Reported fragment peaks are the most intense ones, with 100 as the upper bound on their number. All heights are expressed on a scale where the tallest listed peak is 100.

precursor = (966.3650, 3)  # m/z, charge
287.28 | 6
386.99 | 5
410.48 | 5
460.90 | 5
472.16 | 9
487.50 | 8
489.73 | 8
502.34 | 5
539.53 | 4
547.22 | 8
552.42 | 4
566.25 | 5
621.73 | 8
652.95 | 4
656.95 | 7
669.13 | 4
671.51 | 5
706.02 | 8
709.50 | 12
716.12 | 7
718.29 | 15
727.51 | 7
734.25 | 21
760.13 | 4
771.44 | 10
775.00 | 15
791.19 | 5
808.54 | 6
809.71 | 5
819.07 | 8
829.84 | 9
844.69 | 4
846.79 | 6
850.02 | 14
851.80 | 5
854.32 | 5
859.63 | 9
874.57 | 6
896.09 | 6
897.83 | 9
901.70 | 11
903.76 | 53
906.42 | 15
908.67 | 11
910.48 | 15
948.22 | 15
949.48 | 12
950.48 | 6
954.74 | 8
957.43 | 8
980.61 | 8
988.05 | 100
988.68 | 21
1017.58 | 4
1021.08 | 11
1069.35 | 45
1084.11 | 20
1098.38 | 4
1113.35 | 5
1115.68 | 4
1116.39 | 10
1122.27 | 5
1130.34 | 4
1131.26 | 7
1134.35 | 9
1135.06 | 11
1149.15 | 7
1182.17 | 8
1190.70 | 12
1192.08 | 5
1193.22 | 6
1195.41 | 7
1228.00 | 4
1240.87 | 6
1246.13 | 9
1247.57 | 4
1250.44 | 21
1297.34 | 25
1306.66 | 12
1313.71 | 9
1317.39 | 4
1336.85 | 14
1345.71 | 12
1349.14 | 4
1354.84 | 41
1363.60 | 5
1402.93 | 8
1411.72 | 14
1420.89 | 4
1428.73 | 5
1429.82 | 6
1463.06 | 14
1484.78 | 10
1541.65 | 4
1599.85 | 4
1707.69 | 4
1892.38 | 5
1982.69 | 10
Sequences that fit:
#1 [+42.0106]-M[+15.9949]DPNDEYGPSGQIDEDAYDDGRGS[+79.9663]R [favoured]
#2 [+42.0106]-M[+15.9949]DPNDEYGPSGQIDEDAY[+79.9663]DDGRGSR [outside chance]
The doubt is over which residue is modified.
Observed mass: 2896.073 Da
Peaks accounted for, assuming the first: 489.73 y9-H3PO4++; 547.22 y10-H3PO4++; 718.29 y12++; 760.13 b6; 775.00 y13++; 829.84 y14-H2O++; 903.76 y24+++; 906.42 b7-NH3; 910.48 y17-H3PO4++; 988.05 y18++; 1069.35 y19++; 1134.35 y20++ or b20-H2O++; 1250.44 b22++; 1297.34 y23++; 1345.71 y24-H2O++; 1354.84 y24++

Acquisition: Recorded for this sample: organism: Chlamydomonas reinhardtii; material: cells; genotype: tar1-1 mutant; medium: photoautotrophic, nitrogen-deficient, air with 5% CO2. Proteins were digested with trypsin. Instrument | LTQ Orbitrap. Fragment masses are of low resolution, good to about 0.5 m/z.